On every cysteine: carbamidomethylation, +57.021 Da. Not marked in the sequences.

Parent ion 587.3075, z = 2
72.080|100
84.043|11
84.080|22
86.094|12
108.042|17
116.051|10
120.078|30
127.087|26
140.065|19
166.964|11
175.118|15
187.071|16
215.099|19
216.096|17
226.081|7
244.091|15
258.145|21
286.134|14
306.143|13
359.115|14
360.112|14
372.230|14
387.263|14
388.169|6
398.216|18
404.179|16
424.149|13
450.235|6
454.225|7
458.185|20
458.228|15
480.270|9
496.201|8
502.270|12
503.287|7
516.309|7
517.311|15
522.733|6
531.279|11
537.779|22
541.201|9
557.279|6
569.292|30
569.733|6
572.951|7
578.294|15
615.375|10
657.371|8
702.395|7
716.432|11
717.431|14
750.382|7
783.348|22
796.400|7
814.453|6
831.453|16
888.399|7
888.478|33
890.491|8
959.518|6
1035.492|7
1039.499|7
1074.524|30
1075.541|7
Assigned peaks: 72.080 -> imm. V; 84.043 -> imm. E-H2O; 86.094 -> imm. L/I; 175.118 -> y1; 215.099 -> b2; 244.091 -> internal-N[+0.9840]AG; 258.145 -> a3; 286.134 -> b3; 359.115 -> internal-N[+0.9840]AGD; 387.263 -> y3; 458.185 -> b5; 480.270 -> y9++; 516.309 -> y4; 537.779 -> y10++; 578.294 -> precursor-H2O++; 615.375 -> y5; 716.432 -> y6; 831.453 -> y7; 888.478 -> y8; 959.518 -> y9; 1074.524 -> y10
Matches:
#1 VN[+0.9840]AGDTVEVLR | 0.98
Formula: C49H84N14O19
Calculated monoisotopic mass: 1172.6037 Da
Bonds covered: 9 of 10
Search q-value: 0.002
Taxon: Haloferax mediterranei
Neutral mass: 1172.600 Da
Order taken from the database: V9-L10

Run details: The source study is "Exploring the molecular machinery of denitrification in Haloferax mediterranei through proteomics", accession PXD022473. Biological source: Haloferax mediterranei ATCC 33500. The protein sample was treated with trypsin for digestion. Fragment ions were generated by CID.